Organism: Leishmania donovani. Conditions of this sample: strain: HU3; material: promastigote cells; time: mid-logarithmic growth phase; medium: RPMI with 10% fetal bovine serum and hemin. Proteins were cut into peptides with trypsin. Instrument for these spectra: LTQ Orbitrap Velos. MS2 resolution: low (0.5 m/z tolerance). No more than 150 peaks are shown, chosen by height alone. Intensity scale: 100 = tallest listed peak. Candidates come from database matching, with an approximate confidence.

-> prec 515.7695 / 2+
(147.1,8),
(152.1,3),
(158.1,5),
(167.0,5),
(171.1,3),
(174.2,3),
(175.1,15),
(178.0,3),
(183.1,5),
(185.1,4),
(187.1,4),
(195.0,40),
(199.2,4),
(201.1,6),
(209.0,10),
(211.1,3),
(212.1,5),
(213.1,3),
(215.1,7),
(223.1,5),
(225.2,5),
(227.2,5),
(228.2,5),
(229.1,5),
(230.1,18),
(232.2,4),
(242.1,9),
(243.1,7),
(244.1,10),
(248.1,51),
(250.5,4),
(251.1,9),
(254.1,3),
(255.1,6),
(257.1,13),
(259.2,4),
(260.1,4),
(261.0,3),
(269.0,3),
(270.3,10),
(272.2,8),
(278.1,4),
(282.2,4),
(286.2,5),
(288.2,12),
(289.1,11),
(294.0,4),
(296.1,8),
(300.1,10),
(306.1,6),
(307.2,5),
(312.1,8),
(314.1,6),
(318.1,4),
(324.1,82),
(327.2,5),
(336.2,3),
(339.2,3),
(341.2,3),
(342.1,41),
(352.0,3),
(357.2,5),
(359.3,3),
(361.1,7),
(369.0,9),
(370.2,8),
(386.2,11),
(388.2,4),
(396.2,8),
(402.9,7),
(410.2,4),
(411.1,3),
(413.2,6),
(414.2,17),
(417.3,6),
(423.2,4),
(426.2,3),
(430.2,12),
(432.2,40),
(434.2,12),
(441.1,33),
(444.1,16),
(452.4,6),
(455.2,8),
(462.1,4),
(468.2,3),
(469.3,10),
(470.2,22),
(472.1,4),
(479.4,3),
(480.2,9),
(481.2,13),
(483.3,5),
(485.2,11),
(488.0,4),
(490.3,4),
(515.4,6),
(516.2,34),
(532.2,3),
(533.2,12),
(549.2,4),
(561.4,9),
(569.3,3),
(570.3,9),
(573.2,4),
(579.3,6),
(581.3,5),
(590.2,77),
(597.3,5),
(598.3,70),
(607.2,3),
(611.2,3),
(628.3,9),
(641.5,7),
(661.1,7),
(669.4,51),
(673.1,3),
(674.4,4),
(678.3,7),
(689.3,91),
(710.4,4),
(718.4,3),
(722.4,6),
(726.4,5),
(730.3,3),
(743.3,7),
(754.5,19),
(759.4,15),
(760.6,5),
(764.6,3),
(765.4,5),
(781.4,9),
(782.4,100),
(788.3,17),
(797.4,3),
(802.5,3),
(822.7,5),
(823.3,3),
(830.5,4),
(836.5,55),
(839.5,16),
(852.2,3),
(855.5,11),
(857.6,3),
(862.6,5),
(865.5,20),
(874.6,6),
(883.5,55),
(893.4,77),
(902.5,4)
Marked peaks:
- y1, 175.1
- y3, 434.2
- y4, 533.2
- y5, 590.2
- y6, 689.3
- y7, 836.5
- y8, 893.4
- b2, 195.0
- b3, 342.1
- b4, 441.1
- b6, 597.3
- y1-NH3, 158.1
- b3-H2O, 324.1
- b5-H2O, 480.2
- b7-H2O, 678.3
- a2, 167.0
- a5, 470.2
Possible sequences:
  HGFVGVVC(+57.02)R: 99%
PTMs: carbamidomethylation on C8
Elemental formula: C45H71N15O11S
Theoretical neutral mass: 1029.5178 Da
Share of listed intensity explained: 33%
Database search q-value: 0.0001
Neutral mass: 1029.524 Da